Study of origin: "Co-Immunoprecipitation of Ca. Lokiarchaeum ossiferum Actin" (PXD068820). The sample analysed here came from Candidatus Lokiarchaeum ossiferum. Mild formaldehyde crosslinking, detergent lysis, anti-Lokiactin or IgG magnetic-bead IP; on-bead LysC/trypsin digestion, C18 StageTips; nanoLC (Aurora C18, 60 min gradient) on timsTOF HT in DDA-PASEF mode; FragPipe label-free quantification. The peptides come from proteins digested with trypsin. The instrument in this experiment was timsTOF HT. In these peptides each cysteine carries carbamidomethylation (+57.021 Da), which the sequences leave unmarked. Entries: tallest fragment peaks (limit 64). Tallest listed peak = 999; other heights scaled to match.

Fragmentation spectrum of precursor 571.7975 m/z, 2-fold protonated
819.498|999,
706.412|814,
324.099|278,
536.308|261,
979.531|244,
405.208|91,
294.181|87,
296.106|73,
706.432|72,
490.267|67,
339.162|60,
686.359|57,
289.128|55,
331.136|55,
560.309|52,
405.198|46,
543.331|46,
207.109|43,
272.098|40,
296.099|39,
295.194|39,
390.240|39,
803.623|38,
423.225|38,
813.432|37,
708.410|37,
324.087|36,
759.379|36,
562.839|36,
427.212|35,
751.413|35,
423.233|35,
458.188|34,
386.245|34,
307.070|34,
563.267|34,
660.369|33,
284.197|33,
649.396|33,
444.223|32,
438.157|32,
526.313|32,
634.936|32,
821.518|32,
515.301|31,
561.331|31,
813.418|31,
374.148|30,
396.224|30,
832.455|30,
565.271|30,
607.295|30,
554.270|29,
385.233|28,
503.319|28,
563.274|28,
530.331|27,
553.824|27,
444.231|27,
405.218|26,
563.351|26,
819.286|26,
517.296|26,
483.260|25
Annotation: 819.50 y7; 706.41 y6; 324.10 b2; 536.31 y4; 979.53 y8; 294.18 y2; 296.11 a2; 490.27 y8^2+; 423.23 y3; 284.20 int. LGL; 649.40 y5; 607.30 b5; 444.23 int. CLGL; 405.22 y3-18
Rank 1: YCLGLLEFK
Probability: 99%
Could also be: nothing close
Modifications: only the fixed ones
Molecular formula: C54H83N11O14S
Theoretical neutral mass: 1141.5842 Da
Precursor error: -3.3 ppm
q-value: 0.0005
Protein match: 4Fe-4S ferredoxin-type domain-containing protein (NEF87_001208, A0ABY6HN34)
Species: Candidatus Lokiarchaeum
Observed mass: 1141.580 Da